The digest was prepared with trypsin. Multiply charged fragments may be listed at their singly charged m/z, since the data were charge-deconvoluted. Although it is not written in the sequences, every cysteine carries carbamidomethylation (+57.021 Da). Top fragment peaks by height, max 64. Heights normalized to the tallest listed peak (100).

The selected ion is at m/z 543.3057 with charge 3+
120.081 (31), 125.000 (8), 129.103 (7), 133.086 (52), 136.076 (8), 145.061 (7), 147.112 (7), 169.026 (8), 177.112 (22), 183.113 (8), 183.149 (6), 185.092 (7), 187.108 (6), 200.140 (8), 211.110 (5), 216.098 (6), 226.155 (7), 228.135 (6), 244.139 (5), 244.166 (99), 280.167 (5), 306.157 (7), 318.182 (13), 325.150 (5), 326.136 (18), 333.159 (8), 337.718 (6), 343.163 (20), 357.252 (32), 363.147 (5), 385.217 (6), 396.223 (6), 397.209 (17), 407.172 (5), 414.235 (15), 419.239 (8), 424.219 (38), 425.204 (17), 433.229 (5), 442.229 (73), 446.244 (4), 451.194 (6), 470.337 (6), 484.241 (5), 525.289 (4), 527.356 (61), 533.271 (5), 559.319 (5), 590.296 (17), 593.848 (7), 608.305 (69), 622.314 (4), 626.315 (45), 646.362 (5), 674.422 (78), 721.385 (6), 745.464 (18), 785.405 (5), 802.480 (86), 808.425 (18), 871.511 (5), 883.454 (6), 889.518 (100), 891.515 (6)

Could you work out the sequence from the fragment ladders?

The precursor at m/z 543.3057 with charge 3+ has a neutral mass of 1626.895 Da.

y series from the C-terminal end, starting value H2O + H+ (19.018):
y1 147.112: +128.094 = K
y2 244.166: +97.054 = P
y3 357.252: +113.086 = L/I
y4 470.337: +113.085 = L/I
y5 527.356: +57.019 = G
y6 674.422: +147.066 = F
y7 745.464: +71.042 = A
y8 802.480: +57.016 = G
y9 889.518: +87.038 = S
Subtracting the last y ion from MH+: 738.38 = a gap (residues unknown)

The b series is read from the N-terminus and starts from a proton (1.007):
b2 228.135: +227.128 = a gap that fits A + R, or L/I + N, or Q + V (order open)
b3 343.163: +115.028 = D
b4 442.229: +99.066 = V
b6 626.315: +184.086 = a gap that fits P + S (order open)
b(n) 883.454: +257.139 = a gap that fits E + K, or R + T (order open)

The complement of y 889.518 lies 113.08 from b 626.315: L/I

Together the steps give <227.128>DV<184.086>LSGAFGLLPK, with each open stretch written as its mass. L is written for L/I.

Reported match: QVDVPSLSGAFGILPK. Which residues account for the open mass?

Gap 227.128 -> QV (227.127)
Gap 184.086 -> PS (184.085)
Whole peptide: calculated 1626.898 Da, measured 1626.895.

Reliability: confident
Marked peaks: 120.081 [imm F], 129.103 [y1-H2O], 145.061 [int(SG)], 147.112 [y1], 185.092 [int(PS)], 200.140 [a2], 211.110 [b2-NH3], 216.098 [int(SGA)], 226.155 [y2-H2O], 228.135 [b2], 244.166 [y2], 318.182 [int(FGI)], 325.150 [b3-H2O], 326.136 [b3-NH3], 333.159 [int(GAFG)], 337.718 [y6++], 343.163 [b3], 357.252 [y3], 414.235 [a4], 424.219 [b4-H2O], 425.204 [b4-NH3], 442.229 [b4], 470.337 [y4], 527.356 [y5], 593.848 [y12++], 608.305 [b6-H2O], 626.315 [b6], 674.422 [y6], 721.385 [b7-H2O], 745.464 [y7], 802.480 [y8], 808.425 [b8-H2O], 871.511 [y9-H2O], 883.454 [b9], 889.518 [y9]